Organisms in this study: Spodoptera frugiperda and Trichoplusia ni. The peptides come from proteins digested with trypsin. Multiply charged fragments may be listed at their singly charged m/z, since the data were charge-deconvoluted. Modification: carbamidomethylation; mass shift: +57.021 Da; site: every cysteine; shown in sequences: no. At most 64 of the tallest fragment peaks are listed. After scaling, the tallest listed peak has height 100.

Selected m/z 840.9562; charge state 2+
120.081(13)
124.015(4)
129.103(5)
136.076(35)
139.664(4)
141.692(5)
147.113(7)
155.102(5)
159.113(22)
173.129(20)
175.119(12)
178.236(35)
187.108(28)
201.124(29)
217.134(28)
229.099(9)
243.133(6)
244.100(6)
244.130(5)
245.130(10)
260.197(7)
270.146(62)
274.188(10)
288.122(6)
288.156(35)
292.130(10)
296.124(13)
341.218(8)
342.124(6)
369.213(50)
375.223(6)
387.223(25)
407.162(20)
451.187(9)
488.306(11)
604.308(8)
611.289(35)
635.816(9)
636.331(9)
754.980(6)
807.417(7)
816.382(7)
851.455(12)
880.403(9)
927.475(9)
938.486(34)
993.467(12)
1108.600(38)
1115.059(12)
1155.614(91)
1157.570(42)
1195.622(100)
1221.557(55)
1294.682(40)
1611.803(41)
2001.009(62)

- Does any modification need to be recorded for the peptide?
  No reportable modification.

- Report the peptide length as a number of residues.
  16 amino acid residues.

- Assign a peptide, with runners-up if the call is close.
  SVTVVSGLSTFDIDLK 0.99

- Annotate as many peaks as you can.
  immonium F at 120.081 | y1-H2O at 129.103 | y1 at 147.113 | a2 at 159.113 | internal VT-CO at 173.129 | b2 at 187.108 | internal VT at 201.124 | internal VSG at 244.130 | y2 at 260.197 | b3-H2O at 270.146 | b3 at 288.156 | b4-H2O at 369.213 | y3 at 375.223 | b4 at 387.223 | y4 at 488.306 | y7 at 851.455 | y8 at 938.486 | y10 at 1108.600 | y11 at 1195.622 | y12 at 1294.682

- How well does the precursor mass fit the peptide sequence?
  Calc. m/z 840.9564, error -0.2 ppm.

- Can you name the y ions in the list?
  y1, y2, y3, y4, y7, y8, y10, y11 and y12.

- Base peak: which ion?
  At m/z 1195.622 the ion is y11, which denotes the last 11 residues (SGLSTFDIDLK), charge 1+.

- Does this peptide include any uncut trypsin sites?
  There are none.